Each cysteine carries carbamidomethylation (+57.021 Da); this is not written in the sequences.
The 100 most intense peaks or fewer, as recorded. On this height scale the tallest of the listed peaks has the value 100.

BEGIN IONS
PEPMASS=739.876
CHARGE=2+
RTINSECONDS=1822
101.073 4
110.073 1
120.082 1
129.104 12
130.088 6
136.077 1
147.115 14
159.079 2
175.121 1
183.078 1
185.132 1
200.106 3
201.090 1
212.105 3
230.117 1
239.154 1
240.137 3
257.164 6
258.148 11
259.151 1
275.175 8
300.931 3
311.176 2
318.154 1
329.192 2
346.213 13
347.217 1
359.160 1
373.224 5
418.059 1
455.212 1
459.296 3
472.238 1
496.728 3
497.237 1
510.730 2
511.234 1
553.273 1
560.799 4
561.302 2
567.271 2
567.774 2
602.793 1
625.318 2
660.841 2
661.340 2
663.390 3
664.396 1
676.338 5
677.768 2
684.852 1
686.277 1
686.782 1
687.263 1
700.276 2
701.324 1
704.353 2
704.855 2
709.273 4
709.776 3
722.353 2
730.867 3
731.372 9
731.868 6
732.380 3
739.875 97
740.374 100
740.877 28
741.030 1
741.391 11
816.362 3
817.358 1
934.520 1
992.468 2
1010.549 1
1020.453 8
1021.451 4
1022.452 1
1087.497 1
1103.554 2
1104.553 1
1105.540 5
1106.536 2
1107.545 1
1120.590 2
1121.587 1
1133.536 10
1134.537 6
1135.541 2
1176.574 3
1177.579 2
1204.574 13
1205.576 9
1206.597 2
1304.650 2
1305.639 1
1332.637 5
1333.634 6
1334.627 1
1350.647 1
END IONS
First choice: ASAEGERDGFIAQK
Certainty: 99%
Modified residues: none
Chemical formula: C62H99N19O23
Cleavages seen: 11 of 13
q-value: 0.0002
Order taken from the database: G5-E6, G9-F10
Fragment assignments: 740.374 p(2+) isotope, 739.875 p(2+), 740.877 p(2+) 2nd isotope, 147.115 y1, 346.213 y3, 1204.574 b12, 129.104 y1-H2O, 258.148 y2-NH3, 1133.536 b11, 1205.576 b12 isotope, 275.175 y2, 1020.453 b10, 1134.537 b11 isotope, 257.164 y2-H2O, 130.088 y1-NH3, 1333.634 b13 isotope, 1332.637 b13, 1105.540 a11, 1021.451 b10 isotope, 101.073 imm(Q), 560.799 y10(2+), 730.867 p-H2O(2+), 816.362 b8, 212.105 b3-H2O, 200.106 internal AQ, 1176.574 a12, 459.296 y4, 663.390 y6, 1106.536 a11 isotope, 561.302 y10(2+) isotope, 1120.590 y10, 159.079 b2, 660.841 y12(2+), 661.340 y12(2+) isotope, 625.318 y11(2+), 510.730 b10(2+), 567.271 b11(2+), 704.855 y13(2+) isotope, 1177.579 a12 isotope, 1103.554 y10-NH3, 567.774 b11(2+) isotope, 1135.541 b11 2nd isotope, 704.353 y13(2+), 347.217 y3 isotope, 1334.627 b13 2nd isotope, 511.234 b10(2+) isotope, 817.358 b8 isotope, 664.396 y6 isotope, 259.151 y2-NH3 isotope, 934.520 y8, 230.117 b3, 120.082 imm(F), 359.160 b4, 1022.452 b10 2nd isotope, 185.132 internal IA, 701.324 b7, 1104.553 y10-NH3 isotope, 602.793 b12(2+), 201.090 internal AE, 1107.545 a11 2nd isotope, 183.078 internal AE-H2O, 1121.587 y10 isotope

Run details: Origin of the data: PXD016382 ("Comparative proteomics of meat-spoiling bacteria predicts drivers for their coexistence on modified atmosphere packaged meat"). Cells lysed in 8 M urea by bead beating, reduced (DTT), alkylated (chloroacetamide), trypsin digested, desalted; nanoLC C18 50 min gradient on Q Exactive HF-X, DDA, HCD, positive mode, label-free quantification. The digest was prepared with trypsin. MS/MS on Q Exactive HF-X, fragmentation by HCD.